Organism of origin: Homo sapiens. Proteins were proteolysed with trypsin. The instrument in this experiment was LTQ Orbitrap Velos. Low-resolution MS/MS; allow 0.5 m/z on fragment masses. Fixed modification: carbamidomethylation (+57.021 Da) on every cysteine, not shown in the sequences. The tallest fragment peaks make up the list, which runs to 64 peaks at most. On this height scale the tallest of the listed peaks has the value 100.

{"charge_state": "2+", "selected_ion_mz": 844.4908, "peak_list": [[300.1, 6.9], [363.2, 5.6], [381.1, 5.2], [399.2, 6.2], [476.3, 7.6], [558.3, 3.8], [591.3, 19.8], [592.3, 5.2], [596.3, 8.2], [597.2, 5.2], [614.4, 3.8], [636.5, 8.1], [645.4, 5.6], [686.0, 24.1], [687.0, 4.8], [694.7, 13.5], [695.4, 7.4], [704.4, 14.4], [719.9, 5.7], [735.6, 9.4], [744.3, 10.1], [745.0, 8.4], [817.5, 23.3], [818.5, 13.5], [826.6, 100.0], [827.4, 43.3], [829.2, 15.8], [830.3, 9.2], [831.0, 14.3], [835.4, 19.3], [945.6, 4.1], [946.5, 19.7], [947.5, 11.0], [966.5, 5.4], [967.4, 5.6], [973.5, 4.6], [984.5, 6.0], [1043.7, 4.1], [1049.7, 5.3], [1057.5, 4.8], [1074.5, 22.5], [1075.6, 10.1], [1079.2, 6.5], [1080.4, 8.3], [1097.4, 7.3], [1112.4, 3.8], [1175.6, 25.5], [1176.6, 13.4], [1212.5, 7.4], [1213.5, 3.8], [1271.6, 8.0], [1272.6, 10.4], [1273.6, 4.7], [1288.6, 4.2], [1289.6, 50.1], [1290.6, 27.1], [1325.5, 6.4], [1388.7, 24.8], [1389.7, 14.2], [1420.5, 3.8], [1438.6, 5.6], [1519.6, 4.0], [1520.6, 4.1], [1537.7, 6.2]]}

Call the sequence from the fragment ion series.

Neutral mass 1686.967 Da (precursor m/z 844.4908, 2+).

Reading from the C-terminal end, the y series starts at water plus a proton (19.018):
y 363.2: +344.2 = a gap of unknown composition
y 476.3: +113.1 = L/I
y 591.3: +115.0 = D
y 704.4: +113.1 = L/I
y 817.5: +113.1 = L/I
y 946.5: +129.0 = E
y 1074.5: +128.0 = K/Q
y 1175.6: +101.1 = T
y 1289.6: +114.0 = N
y 1388.7: +99.1 = V
Between the last y ion and the whole peptide (MH+): 299.3 = a gap (could be L/I + W, in either order)

Here is the b series, read from the N-terminus and starting from a proton (1.007):
b 300.1: +299.1 = a gap (could be L/I + W, in either order)
b 399.2: +99.1 = V
b 984.5: +585.3 = a gap of unknown composition
b 1097.4: +112.9 = L/I
b 1212.5: +115.1 = D
b 1325.5: +113.0 = L/I
b 1438.6: +113.1 = L/I
b 1537.7: +99.1 = V
From the final b ion to the full peptide (MH+, water subtracted): 132.3 = a gap of unknown composition

Combined: [299.1]VNT(K/Q)ELLDLLV[132.3]. These steps give only the mass of each gap. Each L may be isoleucine.

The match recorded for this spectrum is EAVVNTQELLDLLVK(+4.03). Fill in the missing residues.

299.1 Da is EAV, whose residues add up to 299.148.
132.3 Da is K(+4.03), whose residues add up to 132.120.
The peptide's calculated mass is 1686.971 Da.

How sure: firm
Annotated peaks:
| m/z | ion |
|---|---|
| 1289.6 | y11 |
| 1290.6 | y11 M+1 |
| 1175.6 | y10 |
| 1388.7 | y12 |
| 686.0 | y12-H2O²⁺ |
| 817.5 | y7 |
| 1074.5 | y9 |
| 591.3 | y5 |
| 946.5 | y8 |
| 835.4 | precursor-H2O²⁺ |
| 704.4 | y6 |
| 1389.7 | y12 M+1 |
| 694.7 | y12²⁺ |
| 818.5 | y7 M+1 |
| 1176.6 | y10 M+1 |
| 947.5 | y8 M+1 |
| 1272.6 | y11-NH3 |
| 1075.6 | y9 M+1 |
| 744.3 | y13²⁺ |
| 1080.4 | b10-NH3 |
| 596.3 | b6-H2O |
| 636.5 | y11-H2O²⁺ |
| 1271.6 | y11-H2O |
| 476.3 | y4 |
| 1212.5 | b11 |
| 1097.4 | b10 |
| 300.1 | b3 |
| 1325.5 | b12 |
| 1537.7 | b14 |
| 399.2 | b4 |
| 984.5 | b9 |
| 363.2 | y3 |
| 645.4 | y11²⁺ |
| 967.4 | b9-NH3 |
| 1438.6 | b13 |
| 966.5 | b9-H2O |
| 592.3 | y5 M+1 |
| 381.1 | b4-H2O |
| 1057.5 | y9-NH3 |
| 1273.6 | y11-NH3 M+1 |
| 1520.6 | b14-NH3 |
| 1213.5 | b11 M+1 |